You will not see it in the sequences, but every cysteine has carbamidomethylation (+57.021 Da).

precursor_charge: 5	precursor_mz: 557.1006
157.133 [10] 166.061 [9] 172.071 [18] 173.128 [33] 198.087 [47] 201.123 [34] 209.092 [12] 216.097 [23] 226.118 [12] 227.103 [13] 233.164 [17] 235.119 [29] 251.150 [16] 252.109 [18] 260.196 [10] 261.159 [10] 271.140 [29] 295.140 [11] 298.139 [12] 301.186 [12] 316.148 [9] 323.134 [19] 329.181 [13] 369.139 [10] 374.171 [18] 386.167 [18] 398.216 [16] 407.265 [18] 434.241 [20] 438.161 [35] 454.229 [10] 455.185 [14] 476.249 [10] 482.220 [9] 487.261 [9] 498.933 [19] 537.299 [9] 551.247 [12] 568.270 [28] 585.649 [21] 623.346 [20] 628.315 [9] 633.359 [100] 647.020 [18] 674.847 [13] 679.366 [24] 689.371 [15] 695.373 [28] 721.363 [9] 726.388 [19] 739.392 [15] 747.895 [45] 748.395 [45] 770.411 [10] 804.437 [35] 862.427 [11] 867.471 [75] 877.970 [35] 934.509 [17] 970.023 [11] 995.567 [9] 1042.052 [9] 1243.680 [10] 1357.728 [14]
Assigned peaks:
| m/z | ion |
|---|---|
| 260.196 | y2 |
| 407.265 | y3 |
| 633.359 | y5 |
| 770.411 | y6 |
| 867.471 | y7 |
| 434.241 | y7^2 |
| 995.567 | y8 |
| 1243.680 | y10 |
| 1357.728 | y11 |
| 679.366 | y11^2 |
| 747.895 | y12^2 |
| 498.933 | y12^3 |
| 804.437 | y13^2 |
| 877.970 | y14^2 |
| 585.649 | y14^3 |
| 934.509 | y15^2 |
| 623.346 | y15^3 |
| 970.023 | y16^2 |
| 647.020 | y16^3 |
| 1042.052 | y18^2 |
| 172.071 | b2 |
| 271.140 | b3 |
| 386.167 | b4 |
| 369.139 | b4-17 |
| 482.220 | b5-17 |
| 568.270 | b6-18 |
| 173.128 | internal LS-28 |
| 198.087 | internal NT-18 |
| 201.123 | internal LS |
| 209.092 | internal PE-18 |
| 216.097 | internal NT |
| 227.103 | internal PE |
| 233.164 | internal LF-28 |
| 235.119 | internal PH |
| 251.150 | internal LH |
| 252.109 | internal HN |
| 261.159 | internal LF |
| 298.139 | internal DLS-18 |
| 316.148 | internal DLS |
| 329.181 | internal IGSA |
| 374.171 | internal PEF |
| 398.216 | internal FLH |
| 721.363 | internal PHPEFL |
| 748.395 | y12^2 13C |
Possible peptides:
- NGVDLSIGSALFLHNTFKPHPEFLK (0.99)
Precursor mass error: +0.6 ppm; Share of listed intensity explained: 78%; Backbone bonds with an ion: 17 of 24; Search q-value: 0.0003; From protein: Thyroxine-binding globulin (LOC106580072, A0A1S3NL72); Residues: 151-175; Species: Salmo salar; Observed mass: 2780.467 Da; Order not fixed by the main ion series: N1-G2, L5-I7, G8-S9, T16-F17, P21-E22, L24-K25

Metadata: This one is from Salmo salar. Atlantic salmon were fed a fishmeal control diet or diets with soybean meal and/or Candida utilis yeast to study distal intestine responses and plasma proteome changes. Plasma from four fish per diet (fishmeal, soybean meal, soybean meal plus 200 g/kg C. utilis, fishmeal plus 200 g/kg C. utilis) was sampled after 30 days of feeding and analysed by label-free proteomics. Sample conditions: material: blood plasma. Protease for the digest: trypsin. The instrument used was Q Exactive.